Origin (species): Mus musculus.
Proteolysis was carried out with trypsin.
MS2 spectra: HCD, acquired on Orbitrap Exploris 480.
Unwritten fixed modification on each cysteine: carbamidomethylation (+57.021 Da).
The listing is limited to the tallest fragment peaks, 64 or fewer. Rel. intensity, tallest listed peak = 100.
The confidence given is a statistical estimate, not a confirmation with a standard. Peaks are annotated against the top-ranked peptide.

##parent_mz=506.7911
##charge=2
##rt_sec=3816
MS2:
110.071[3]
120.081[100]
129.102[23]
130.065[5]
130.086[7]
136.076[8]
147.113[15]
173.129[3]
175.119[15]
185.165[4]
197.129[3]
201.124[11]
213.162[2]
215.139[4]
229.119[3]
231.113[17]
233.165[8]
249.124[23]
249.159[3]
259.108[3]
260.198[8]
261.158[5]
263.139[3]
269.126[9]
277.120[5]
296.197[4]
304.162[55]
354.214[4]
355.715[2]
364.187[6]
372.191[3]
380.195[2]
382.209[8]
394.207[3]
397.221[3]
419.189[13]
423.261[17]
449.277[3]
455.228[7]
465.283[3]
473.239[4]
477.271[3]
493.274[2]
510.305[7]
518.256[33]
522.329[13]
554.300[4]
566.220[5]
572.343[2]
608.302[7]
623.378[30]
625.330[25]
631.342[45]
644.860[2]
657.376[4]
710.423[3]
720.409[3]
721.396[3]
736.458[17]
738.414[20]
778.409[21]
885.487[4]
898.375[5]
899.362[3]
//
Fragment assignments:
y1 +K	147.113
y2 +I	260.198
y3 +Y	423.261
y4 +V	522.329
y5 +T	623.378
y6 +L	736.458
b2 +EF	277.120
y1-H2O	129.102
y1-NH3	130.086
b2-H2O	259.108
b3-H2O	372.191
b4-H2O	473.239
a2	249.124
internal TVY	364.187
internal LTVY	477.271
imm. F	120.081
imm. Y	136.076
Rank 1: EFLTVYIK, probability 99%
PTMs: none | Molecular formula: C50H77N9O13 | Monoisotopic mass: 1011.5641 Da | Precursor error: +3.5 ppm | Explained intensity: 42% | Backbone bonds with an ion: 6 of 7 | Measured neutral mass: 1011.568 Da | Residues the ladder does not order: E1-F2
Probably co-isolated: DLKPGNIFLVDER (3+), giving y1 175.119, b2 229.119, y2 304.162, y3 419.189, y4 518.256, b6 625.330, y5 631.342, b7 738.414, y6 778.409, b8 885.487